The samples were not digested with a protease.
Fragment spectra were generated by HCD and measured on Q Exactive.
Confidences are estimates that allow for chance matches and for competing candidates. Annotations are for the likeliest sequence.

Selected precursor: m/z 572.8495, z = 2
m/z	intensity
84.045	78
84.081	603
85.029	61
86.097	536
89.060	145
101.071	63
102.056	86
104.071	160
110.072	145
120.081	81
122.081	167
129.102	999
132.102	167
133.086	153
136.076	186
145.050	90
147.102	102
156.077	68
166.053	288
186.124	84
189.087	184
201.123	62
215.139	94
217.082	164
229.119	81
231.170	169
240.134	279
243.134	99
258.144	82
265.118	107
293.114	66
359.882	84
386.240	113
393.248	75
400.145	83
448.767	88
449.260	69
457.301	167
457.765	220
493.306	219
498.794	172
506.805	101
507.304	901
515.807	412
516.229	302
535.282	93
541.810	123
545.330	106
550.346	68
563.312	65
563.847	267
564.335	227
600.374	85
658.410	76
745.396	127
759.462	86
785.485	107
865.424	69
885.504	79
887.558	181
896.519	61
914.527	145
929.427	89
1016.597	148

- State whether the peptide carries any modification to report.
  No modifications to list.

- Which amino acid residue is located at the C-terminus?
  The residue is leucine or isoleucine (L/I).

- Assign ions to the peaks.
  132.102,y1
231.170,y2
545.330,y5
658.410,y6
759.462,y7
887.558,y8
1016.597,y9
258.144,b2
386.240,b3
600.374,b5
785.485,b7
393.248,b7 2+
914.527,b8
457.765,b8 2+
507.304,b9 2+
240.134,b2-H2O
896.519,b8-H2O
448.767,b8-H2O 2+
449.260,b8-NH3 2+
498.794,b9-NH3 2+
563.847,precursor-H2O 2+
564.335,precursor-NH3 2+
186.124,internal GK
201.123,internal EV-CO
215.139,internal TL
229.119,internal EV
84.045,imm E-H2O
84.081,imm K-NH3
86.097,imm L/I
102.056,imm E

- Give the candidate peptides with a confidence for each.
  KEKTLGKEVL
Match confidence: 99%

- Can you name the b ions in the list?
  b2, b3, b5, b7, b8 and b9.

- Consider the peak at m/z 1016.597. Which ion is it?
  m/z 1016.597, ion y9, the last 9 residues (EKTLGKEVL), charge 1+.

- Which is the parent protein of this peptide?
  Gamma-taxilin (TXLNG, Q9NUQ3), residues 131 to 140.

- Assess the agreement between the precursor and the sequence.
  m/z (calc) = 572.8504; error = -1.6 ppm.